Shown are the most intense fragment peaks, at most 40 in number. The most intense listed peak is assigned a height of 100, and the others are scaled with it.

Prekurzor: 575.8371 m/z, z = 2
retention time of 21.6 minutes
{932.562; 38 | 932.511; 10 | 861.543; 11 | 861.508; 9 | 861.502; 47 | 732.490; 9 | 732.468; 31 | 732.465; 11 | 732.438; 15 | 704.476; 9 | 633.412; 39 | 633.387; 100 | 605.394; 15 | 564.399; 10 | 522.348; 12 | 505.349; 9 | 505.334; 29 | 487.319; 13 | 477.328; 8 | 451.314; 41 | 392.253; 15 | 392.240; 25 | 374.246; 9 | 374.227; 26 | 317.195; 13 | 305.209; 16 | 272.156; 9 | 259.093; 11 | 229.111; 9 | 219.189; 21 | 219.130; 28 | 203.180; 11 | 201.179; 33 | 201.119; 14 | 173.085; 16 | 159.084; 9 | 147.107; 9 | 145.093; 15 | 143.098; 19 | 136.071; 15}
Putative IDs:
* (itraq8)-SLQVEATV - 0.99
Mods: an iTRAQ 8-plex tag on the N-terminus | Formula: C43[13C]7H87N12[15N]O17 | Theoretical neutral mass: 1149.6548 Da | Intensity explained: 36% | Measured neutral mass: 1149.660 Da | Residues the ladder does not order: T7-V8
Identified fragments: y(2) 219.130, y(3)-H2O 272.156, b(1) 392.240, a(2) 477.328, b(2)-H2O 487.319, b(2) 505.334, a(3) 605.394, b(3) 633.387, b(4) 732.465, b(5) 861.502

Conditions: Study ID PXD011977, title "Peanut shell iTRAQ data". Taxon: Arachis hypogaea. Sample conditions: run type: fraction series; material: shell; extract: high-pH reversed-phase peptide fraction; itraq channels: mixed treatment conditions. Digestion of the proteins employed trypsin. Recorded on TripleTOF 5600.